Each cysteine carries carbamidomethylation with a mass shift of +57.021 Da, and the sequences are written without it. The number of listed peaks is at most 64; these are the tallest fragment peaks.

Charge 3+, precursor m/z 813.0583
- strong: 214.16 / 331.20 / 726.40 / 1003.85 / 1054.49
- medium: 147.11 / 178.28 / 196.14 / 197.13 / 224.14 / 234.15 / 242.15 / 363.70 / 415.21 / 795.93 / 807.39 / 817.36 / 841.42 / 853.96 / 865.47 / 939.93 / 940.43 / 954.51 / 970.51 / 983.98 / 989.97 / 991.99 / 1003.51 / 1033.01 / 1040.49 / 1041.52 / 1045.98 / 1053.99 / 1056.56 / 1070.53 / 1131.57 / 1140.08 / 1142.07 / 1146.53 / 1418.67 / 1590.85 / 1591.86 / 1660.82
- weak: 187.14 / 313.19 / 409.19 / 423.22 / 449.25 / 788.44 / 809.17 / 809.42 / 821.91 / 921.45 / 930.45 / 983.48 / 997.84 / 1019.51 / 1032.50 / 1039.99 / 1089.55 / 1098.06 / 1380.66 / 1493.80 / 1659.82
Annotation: 147.11 -> y1 +K, 234.15 -> y2 +S, 331.20 -> y3 +P, 817.36 -> b7, 409.19 -> b7²⁺, 930.45 -> b8 +L, 939.93 -> b15²⁺, 1053.99 -> b17²⁺ +VE, 313.19 -> y3-H2O, 1040.49 -> b9-H2O
Sequence: RCTAEQALQCEFLRDVEPSK - probable, 90%
Mods: only the fixed ones
Molecular formula: C101H165N31O35S2
Monoisotopic mass: 2436.1526 Da

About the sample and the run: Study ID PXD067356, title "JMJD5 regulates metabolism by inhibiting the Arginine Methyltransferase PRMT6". Species in the dataset: Homo sapiens and Mus musculus. Sample conditions: genotype: JMJD5 catalytically dead mutant. The enzyme used for digestion was trypsin. Fragmentation was carried out by HCD, with Orbitrap Fusion Lumos as the instrument.